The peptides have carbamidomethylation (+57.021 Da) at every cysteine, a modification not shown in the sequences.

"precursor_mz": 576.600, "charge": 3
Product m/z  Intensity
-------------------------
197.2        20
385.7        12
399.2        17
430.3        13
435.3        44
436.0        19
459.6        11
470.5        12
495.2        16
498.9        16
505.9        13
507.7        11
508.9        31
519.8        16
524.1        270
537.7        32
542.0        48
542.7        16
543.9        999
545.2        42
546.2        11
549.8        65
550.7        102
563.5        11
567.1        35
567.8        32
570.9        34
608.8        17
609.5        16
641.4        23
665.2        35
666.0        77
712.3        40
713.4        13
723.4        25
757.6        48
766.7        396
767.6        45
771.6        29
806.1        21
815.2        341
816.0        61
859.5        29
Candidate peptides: {"VPSDIGYHFAYNCGK": 0.99}
Mods: only the fixed ones; Elemental formula: C78H110N20O23S; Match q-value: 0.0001; Stretches of unproven order: S3-H8, Y11-K15
Fragment ions:
435.3	b8^2
508.9	b9^2
543.9	y14^3
570.9	precursor-H2O^3
641.4	y5
712.3	y6
713.4	y6 isotope
757.6	y13-H2O^2
766.7	y13^2
806.1	y14-H2O^2
815.2	y14^2
859.5	y7

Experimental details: The sample under study is from Eubacterium limosum. The sample was digested using trypsin. Instrument | Orbitrap Fusion. Fragment tolerance: 0.5 m/z.